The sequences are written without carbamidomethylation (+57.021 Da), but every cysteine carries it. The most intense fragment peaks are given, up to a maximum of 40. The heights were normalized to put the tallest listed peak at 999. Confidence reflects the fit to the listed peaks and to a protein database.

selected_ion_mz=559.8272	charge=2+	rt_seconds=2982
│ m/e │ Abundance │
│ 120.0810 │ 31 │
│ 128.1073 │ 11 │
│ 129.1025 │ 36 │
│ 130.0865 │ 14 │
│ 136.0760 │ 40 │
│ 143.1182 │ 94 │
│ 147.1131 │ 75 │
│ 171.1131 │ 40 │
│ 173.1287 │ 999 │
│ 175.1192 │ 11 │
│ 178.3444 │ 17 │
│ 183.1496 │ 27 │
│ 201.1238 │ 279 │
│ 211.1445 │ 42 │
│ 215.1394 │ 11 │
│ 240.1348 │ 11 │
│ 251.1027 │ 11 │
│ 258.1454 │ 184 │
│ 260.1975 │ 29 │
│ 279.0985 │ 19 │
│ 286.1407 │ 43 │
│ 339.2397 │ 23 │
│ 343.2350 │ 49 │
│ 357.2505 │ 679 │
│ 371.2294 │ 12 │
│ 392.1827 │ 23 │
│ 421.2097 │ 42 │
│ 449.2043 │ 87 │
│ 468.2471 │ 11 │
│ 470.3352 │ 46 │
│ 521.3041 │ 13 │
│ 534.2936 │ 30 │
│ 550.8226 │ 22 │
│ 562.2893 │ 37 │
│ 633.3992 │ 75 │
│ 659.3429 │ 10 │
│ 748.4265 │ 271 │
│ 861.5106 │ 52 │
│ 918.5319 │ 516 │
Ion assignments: y1+ +K at 147.1131 | y2+ +L at 260.1975 | y3+ +P at 357.2505 | y4+ +I at 470.3352 | y5+ +Y at 633.3992 | y6+ +D at 748.4265 | y7+ +I at 861.5106 | y8+ +G at 918.5319 | b2+ +SL at 201.1238 | b3+ +G at 258.1454 | b4+ +I at 371.2294 | y1-H2O+ at 129.1025 | y1-NH3+ at 130.0865 | y3-H2O+ at 339.2397 | b3-H2O+ at 240.1348 | b5-H2O+ at 468.2471 | a2+ at 173.1287 | a4+ at 343.2350 | precursor-H2O++ at 550.8226 | int. LG-CO at 143.1182 | int. LG at 171.1131 | int. IP-CO at 183.1496 | int. IP at 211.1445 | int. DY-CO at 251.1027 | int. DY at 279.0985 | int. GID at 286.1407 | int. IDY at 392.1827 | int. GIDY at 449.2043 | Y immonium at 136.0760
Candidate: SLGIDYIPLK [99%]
Modifications: none
Chemical formula: C53H87N11O15
Calculated mass: 1117.6383 Da
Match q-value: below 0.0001
Residues the ladder does not order: S1-L2

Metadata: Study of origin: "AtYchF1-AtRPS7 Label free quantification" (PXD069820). This sample is of Arabidopsis thaliana origin. Recorded for this sample: material: whole seedlings; time: 11 days old. Peptides were produced with trypsin as the protease. Measured on Orbitrap Fusion Lumos (HCD).